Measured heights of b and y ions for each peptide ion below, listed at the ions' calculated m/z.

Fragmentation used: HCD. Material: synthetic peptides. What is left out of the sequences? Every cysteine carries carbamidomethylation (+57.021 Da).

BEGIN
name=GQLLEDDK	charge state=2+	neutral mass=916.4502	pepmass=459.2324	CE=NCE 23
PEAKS
732.38=100 y_6
186.09=71 b_2
619.29=56 y_5
506.21=22 y_4
299.17=21 b_3
262.14=9 y_2
377.17=7 y_3
366.69=4 y_6^2
412.26=3 b_4
430.72=2 y_7^2
147.11=2 y_1
541.30=1 b_5
310.15=1 y_5^2
656.33=1 b_6
END

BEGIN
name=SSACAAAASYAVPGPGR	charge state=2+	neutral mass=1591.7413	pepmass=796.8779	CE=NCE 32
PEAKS
483.27=100 y_5
1045.54=49 y_11
974.51=47 y_10
903.47=39 y_9
1116.58=39 y_12
1187.62=22 y_13
816.44=17 y_8
653.37=15 y_7
582.34=15 y_6
386.21=5 y_4
548.21=5 b_6
619.25=5 b_7
1347.65=4 y_14
690.29=4 b_8
477.18=3 b_5
175.12=3 y_1
406.14=3 b_4
246.11=3 b_3
329.19=3 y_3
1011.42=2 b_11
175.07=1 b_2
777.32=1 b_9
940.38=1 b_10
END

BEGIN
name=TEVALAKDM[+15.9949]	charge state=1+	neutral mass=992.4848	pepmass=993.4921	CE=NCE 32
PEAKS
401.20=100 b_4
409.18=88 y_3
480.21=77 y_4
330.17=62 b_3
231.10=44 b_2
828.45=42 b_8
514.29=35 b_5
593.30=26 y_5
664.33=24 y_6
281.08=24 y_2
585.32=21 b_6
763.40=7 y_7
END

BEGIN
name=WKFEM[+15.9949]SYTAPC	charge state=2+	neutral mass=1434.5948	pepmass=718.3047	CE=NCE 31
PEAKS
276.10=100 y_2
179.05=15 y_1
1160.51=8 b_9
347.14=6 y_3
315.18=1 b_2
1089.47=1 b_8
988.42=1 b_7
738.33=1 b_5
825.36=1 b_6
591.29=1 b_4
462.25=1 b_3
545.24=1 b_8^2
611.25=1 y_5
END

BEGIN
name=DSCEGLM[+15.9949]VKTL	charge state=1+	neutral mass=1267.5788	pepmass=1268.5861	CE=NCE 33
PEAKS
662.24=100 b_6
549.16=75 b_5
809.28=72 b_7
361.24=63 y_3
607.35=45 y_5
1137.49=26 b_10
460.31=26 y_4
908.35=22 b_8
777.45=20 y_7
492.14=20 b_4
363.10=18 b_3
1153.56=12 y_10
906.50=8 y_8
233.15=7 y_2
203.07=6 b_2
END

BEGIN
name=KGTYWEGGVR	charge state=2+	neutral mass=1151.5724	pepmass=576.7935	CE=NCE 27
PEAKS
1024.48=100 y_9
703.35=52 y_6
388.23=35 y_4
517.27=28 y_5
866.42=28 y_7
967.46=28 y_8
186.12=20 b_2
175.12=16 y_1
450.23=12 b_4
765.36=11 b_6
287.17=9 b_3
978.47=8 b_9
636.31=6 b_5
879.40=4 b_8
331.21=2 y_3
433.71=2 y_7^2
822.38=2 b_7
274.19=1 y_2
512.75=1 y_9^2
484.24=1 y_8^2
440.20=1 b_8^2
END

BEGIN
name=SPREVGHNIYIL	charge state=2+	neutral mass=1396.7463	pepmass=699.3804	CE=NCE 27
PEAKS
577.29=100 b_10^2
495.76=76 b_9^2
633.83=49 b_11^2
439.22=47 b_8^2
990.51=10 b_9
763.38=7 b_7
877.43=4 b_8
1153.57=4 b_10
245.19=4 y_2
382.20=3 b_7^2
408.25=3 y_3
569.30=2 b_5
626.33=2 b_6
829.46=1 y_7
132.10=1 y_1
END

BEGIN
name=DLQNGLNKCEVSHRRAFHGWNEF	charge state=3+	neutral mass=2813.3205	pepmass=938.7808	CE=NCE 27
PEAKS
1172.56=100 y_19^2
1229.58=97 y_20^2
1087.51=54 y_17^2
966.44=34 y_15^2
229.12=31 b_2
821.90=28 y_13^2
357.18=24 b_3
1293.61=23 y_21^2
1030.49=22 y_16^2
1144.05=16 y_18^2
528.24=11 b_5
886.42=11 y_14^2
772.37=9 y_12^2
471.22=7 b_4
END